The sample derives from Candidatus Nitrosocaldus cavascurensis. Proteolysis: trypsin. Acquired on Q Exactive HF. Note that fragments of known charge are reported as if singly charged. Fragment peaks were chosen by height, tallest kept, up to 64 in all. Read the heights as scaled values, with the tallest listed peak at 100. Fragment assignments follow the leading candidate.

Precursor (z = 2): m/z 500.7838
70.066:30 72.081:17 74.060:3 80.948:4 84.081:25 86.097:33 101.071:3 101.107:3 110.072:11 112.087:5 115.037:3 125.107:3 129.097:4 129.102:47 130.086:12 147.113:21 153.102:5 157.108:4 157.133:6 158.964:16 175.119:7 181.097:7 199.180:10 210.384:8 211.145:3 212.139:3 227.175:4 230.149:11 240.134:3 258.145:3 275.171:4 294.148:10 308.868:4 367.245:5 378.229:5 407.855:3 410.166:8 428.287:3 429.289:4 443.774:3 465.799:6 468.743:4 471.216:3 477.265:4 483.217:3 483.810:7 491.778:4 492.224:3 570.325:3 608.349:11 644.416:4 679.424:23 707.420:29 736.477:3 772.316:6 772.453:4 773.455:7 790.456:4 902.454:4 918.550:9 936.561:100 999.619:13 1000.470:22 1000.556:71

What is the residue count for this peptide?
Length: 9 residues.

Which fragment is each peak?
1000.556 = parent, 129.102 = y1-H2O, 86.097 = L/I immonium, 70.066 = P immonium, 707.420 = b7, 84.081 = K-NH3 immonium, 679.424 = a7, 147.113 = y1, 72.081 = V immonium, 130.086 = y1-NH3, 608.349 = b6, 230.149 = y2-CH4SO, 294.148 = y2, 367.245 = b3, 112.087 = R-NH3 immonium, 491.778 = parent-H2O++, 790.456 = b8-CH4SO, 570.325 = y6-CH4SO, 101.107 = K immonium

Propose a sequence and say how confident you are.
RPIPSGVM[Oxidation]K [high, 99%]

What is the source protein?
Protoheme IX farnesyltransferase (ctaB, A0A2K5APY4), residues 83 to 91.

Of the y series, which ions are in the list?
y1 and y2.

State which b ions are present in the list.
b3, b6 and b7.

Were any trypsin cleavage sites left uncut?
No site was missed.